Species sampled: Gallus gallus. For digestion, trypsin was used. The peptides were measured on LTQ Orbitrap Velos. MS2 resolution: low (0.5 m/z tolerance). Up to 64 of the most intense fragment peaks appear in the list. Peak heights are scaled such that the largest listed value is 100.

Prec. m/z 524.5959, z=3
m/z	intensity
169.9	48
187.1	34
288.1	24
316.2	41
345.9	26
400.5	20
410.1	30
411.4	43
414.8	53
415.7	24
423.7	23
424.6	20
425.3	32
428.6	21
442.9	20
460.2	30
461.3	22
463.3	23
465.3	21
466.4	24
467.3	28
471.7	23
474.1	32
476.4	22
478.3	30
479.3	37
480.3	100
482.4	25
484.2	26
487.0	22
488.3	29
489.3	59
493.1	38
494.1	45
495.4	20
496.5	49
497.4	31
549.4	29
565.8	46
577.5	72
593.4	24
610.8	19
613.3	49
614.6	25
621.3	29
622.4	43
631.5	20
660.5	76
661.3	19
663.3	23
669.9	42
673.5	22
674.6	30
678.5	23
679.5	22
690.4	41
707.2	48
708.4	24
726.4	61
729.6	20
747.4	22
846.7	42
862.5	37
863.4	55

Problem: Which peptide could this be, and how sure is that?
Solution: SEVALC(cam)SVLSTYSR (confidence 99%)

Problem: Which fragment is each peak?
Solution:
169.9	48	none
187.1	34	none
288.1	24	none
316.2	41	b3
345.9	26	none
400.5	20	none
410.1	30	none
411.4	43	none
414.8	53	b8-18^2
415.7	24	none
423.7	23	none
424.6	20	none
425.3	32	y3
428.6	21	none
442.9	20	none
460.2	30	none
461.3	22	none
463.3	23	none
465.3	21	none
466.4	24	none
467.3	28	none
471.7	23	none
474.1	32	none
476.4	22	none
478.3	30	none
479.3	37	none
480.3	100	b9^2
482.4	25	none
484.2	26	none
487.0	22	none
488.3	29	none
489.3	59	none
493.1	38	none
494.1	45	none
495.4	20	none
496.5	49	none
497.4	31	none
549.4	29	none
565.8	46	none
577.5	72	none
593.4	24	y10^2
610.8	19	none
613.3	49	y5
614.6	25	none
621.3	29	none
622.4	43	none
631.5	20	none
660.5	76	b6
661.3	19	b6 13C
663.3	23	none
669.9	42	none
673.5	22	none
674.6	30	none
678.5	23	y12^2
679.5	22	none
690.4	41	none
707.2	48	none
708.4	24	none
726.4	61	y6
729.6	20	none
747.4	22	b7
846.7	42	none
862.5	37	none
863.4	55	none

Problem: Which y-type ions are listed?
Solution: y3, y5, y6, y10 and y12.

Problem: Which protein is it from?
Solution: Mucin-5B (MUC5B, Q98UI9), residues 630 to 643 (other genes whose proteins hold it: 1).

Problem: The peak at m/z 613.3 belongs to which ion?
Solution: The peak at m/z 613.3 is the ion y5, which here means the last 5 residues (STYSR), charge 1+.